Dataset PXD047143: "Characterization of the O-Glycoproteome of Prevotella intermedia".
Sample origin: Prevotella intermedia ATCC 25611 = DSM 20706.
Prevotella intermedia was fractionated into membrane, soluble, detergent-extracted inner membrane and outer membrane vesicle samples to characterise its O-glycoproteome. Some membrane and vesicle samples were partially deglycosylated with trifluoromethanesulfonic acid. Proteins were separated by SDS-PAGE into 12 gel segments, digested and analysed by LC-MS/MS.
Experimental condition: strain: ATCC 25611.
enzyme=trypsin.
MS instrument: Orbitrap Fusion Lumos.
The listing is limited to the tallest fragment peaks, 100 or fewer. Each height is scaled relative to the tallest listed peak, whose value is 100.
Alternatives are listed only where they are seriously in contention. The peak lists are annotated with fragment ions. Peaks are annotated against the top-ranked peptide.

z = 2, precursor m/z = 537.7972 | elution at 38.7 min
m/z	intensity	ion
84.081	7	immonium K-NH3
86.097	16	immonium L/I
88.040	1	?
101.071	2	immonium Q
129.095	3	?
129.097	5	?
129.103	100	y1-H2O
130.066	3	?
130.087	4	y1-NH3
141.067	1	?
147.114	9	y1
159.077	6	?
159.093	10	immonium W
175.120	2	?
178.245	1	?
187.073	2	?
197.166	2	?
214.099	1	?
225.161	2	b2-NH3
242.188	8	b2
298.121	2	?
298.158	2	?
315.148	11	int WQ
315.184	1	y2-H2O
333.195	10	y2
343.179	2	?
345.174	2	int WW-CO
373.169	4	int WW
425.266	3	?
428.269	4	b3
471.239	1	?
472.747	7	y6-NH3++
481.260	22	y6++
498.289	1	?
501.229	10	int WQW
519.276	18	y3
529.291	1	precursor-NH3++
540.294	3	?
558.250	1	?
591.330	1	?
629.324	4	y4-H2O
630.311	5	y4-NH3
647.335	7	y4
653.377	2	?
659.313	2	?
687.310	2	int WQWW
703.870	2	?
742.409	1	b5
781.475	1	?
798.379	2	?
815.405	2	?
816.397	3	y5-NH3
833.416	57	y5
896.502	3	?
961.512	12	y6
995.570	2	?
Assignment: IKWQWWK - 0.99
Chemical formula: C56H75N13O9 | Matched intensity: 85% | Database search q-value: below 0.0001 | Order not shown by the fragments: none
Probably co-isolated: DAQNWVDKIDHLR (3+), giving y1 = 175.120 | b2 = 187.073 | y3 = 425.266 | y4 = 540.294 | y5 = 653.377 | y6 = 781.475 | y7 = 896.502 | y8 = 995.570